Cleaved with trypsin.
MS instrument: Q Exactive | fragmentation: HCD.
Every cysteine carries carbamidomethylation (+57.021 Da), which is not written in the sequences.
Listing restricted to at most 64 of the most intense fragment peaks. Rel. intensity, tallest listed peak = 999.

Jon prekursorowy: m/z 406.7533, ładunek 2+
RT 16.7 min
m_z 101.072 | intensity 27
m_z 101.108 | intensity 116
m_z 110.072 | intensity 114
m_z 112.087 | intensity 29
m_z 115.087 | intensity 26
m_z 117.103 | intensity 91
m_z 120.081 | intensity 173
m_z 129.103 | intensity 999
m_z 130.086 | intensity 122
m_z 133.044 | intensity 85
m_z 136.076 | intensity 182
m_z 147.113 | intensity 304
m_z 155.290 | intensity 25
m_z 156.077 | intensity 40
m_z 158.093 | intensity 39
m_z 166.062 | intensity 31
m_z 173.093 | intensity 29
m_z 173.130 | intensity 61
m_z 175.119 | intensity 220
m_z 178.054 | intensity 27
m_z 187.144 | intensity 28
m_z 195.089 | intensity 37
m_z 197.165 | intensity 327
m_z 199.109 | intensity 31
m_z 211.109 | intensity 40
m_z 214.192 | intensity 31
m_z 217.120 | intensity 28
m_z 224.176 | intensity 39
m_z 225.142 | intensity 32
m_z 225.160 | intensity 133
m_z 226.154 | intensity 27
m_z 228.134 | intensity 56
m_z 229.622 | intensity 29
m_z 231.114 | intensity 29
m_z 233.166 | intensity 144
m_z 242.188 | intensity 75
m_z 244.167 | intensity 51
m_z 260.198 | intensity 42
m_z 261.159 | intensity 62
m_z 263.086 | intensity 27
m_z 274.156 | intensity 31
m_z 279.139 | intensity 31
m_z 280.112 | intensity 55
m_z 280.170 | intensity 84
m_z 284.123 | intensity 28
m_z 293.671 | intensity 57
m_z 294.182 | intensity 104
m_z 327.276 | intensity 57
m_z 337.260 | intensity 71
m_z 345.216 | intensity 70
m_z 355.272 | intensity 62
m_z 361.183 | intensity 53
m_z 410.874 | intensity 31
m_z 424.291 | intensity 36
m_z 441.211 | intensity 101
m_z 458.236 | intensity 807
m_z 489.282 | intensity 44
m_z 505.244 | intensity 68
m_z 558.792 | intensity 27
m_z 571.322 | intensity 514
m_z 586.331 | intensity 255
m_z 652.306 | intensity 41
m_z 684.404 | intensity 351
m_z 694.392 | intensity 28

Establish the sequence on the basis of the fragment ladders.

The uncharged mass of the precursor at m/z 406.7533 (2+) is 811.492 Da.

The y ladder begins at 19.018 (water plus a proton) and is read from the C-terminus:
y1 175.119: +156.101 = R
y 361.183: +186.064 = a gap consistent with W, or A + D, or E + G
y 458.236: +97.053 = P
y 571.322: +113.086 = L/I
y 684.404: +113.082 = L/I
Last y -> MH+ (whole peptide): 128.10 = K

b ladder, starting at 1.007 for a proton, read from the N-terminus:
b2 242.188: +241.181 = a gap consistent with K + L/I
b3 355.272: +113.084 = L/I

From these steps alone: KLLP<gap 186.064>R. Each L may be isoleucine.

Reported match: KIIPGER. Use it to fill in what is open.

GE weighs 186.064, for the gap of 186.064.
Peptide mass: 811.492 Da (calculated).

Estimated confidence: very high, 99%
Fragment assignments:
458.24 y4
571.32 y5
684.40 y6
175.12 y1
225.16 b2-NH3
101.11 a1
441.21 y4-NH3
242.19 b2
337.26 b3-H2O
355.27 b3
327.28 a3
361.18 y3
224.18 b2-H2O
158.09 y1-NH3
214.19 a2
229.62 y4^2+
112.09 imm(R-NH3)
284.12 internal PGE